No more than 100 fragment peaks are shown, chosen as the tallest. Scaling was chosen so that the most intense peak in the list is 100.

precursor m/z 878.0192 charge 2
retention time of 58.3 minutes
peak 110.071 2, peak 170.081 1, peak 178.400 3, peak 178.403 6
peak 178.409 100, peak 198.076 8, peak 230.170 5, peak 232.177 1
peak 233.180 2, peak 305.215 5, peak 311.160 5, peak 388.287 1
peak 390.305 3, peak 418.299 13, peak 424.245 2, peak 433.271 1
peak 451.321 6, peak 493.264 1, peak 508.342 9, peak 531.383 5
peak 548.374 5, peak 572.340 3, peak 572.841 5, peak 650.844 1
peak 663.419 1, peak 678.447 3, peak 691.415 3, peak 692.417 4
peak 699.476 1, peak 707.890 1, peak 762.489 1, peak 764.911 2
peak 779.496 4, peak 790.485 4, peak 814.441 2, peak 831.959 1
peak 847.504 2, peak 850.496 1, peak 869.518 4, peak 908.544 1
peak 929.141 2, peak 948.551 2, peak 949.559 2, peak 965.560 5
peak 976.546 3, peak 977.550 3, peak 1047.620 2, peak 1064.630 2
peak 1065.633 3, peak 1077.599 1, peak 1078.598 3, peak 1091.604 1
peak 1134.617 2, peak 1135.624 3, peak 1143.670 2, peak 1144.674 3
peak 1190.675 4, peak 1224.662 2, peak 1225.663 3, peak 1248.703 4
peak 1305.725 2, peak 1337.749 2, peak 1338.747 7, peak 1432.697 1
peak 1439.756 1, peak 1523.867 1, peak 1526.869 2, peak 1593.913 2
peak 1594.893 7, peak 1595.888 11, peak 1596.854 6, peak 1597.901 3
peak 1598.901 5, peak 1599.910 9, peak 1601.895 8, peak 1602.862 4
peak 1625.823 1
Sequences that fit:
  [TMTpro]-ILC[Carbamidomethyl]VGETGIGK[TMTpro] 95%
Modified residues: a TMTpro tag on the N-terminus, carbamidomethylation on C3 and a TMTpro tag on K11; Theoretical neutral mass: 1754.0257 Da; Error: -1.1 ppm; Explained intensity: 26%; Neutral mass: 1754.024 Da
Matched peaks:
* 305.215 = whole tag
* 390.305 = a1
* 418.299 = b1
* 451.321 = y1
* 508.342 = y2
* 531.383 = b2
* 663.419 = a3
* 678.447 = y4
* 691.415 = b3
* 762.489 = a4
* 779.496 = y5
* 790.485 = b4
* 847.504 = b5
* 908.544 = y6
* 948.551 = a6
* 949.559 = a6 13C
* 965.560 = y7
* 976.546 = b6
* 977.550 = b6 13C
* 1064.630 = y8
* 1077.599 = b7
* 1134.617 = b8
* 1135.624 = b8 13C
* 1224.662 = y9
* 1225.663 = y9 13C
* 1337.749 = y10

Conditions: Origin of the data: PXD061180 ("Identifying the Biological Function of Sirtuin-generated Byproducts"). The sample comes from Homo sapiens. Sample conditions: strain: HCT116; material: cell lysate; extract: soluble fraction after 48-58 °C heat gradient; multiplexed treatments: water control, O-acetyl-ADP-ribose, ADP-ribose, nicotinamide, NAD, AMP (1 mM each). Proteolysis: trypsin. Acquired on Orbitrap Fusion Lumos with HCD.